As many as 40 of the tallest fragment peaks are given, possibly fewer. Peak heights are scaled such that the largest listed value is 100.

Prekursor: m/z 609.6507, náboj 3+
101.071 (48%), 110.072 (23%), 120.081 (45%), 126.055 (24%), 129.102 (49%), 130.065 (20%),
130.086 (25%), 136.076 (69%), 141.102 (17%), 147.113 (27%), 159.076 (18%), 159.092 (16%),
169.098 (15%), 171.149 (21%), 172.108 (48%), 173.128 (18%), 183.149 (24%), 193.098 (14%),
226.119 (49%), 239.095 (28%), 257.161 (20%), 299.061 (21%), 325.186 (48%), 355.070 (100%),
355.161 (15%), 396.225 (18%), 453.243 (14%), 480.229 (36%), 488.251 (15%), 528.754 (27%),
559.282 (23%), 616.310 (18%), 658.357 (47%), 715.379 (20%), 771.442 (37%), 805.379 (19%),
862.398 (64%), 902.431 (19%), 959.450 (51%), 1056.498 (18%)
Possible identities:
* APQVYVLPPPAE(cam)EMTK	outside chance, 30%
* APQVYVLPPPAEE(cam)MTK	outside chance, 30%
* APQVYVLPPPAEEM(cam)TK	outside chance, 10%
Observed mass: 1825.930 Da
Ions assigned under the best match:
101.071 (48%) [immonium Q], 110.072 (23%) [unknown], 120.081 (45%) [unknown], 126.055 (24%) [unknown], 129.102 (49%) [y1-H2O], 130.065 (20%) [unknown],
130.086 (25%) [y1-NH3], 136.076 (69%) [immonium Y], 141.102 (17%) [a2], 147.113 (27%) [y1], 159.076 (18%) [unknown], 159.092 (16%) [unknown],
169.098 (15%) [b2], 171.149 (21%) [unknown], 172.108 (48%) [unknown], 173.128 (18%) [unknown], 183.149 (24%) [unknown], 193.098 (14%) [unknown],
226.119 (49%) [unknown], 239.095 (28%) [unknown], 257.161 (20%) [unknown], 299.061 (21%) [unknown], 325.186 (48%) [internal-PQV], 355.070 (100%) [unknown],
355.161 (15%) [internal-PAE(cam)], 396.225 (18%) [b4], 453.243 (14%) [unknown], 480.229 (36%) [y8²⁺], 488.251 (15%) [internal-PQVY], 528.754 (27%) [y9²⁺],
559.282 (23%) [b5], 616.310 (18%) [unknown], 658.357 (47%) [b6], 715.379 (20%) [unknown], 771.442 (37%) [b7], 805.379 (19%) [unknown],
862.398 (64%) [y7], 902.431 (19%) [unknown], 959.450 (51%) [y8], 1056.498 (18%) [y9]

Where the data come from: The enzyme used for digestion was trypsin. Measured on Q Exactive HF (HCD).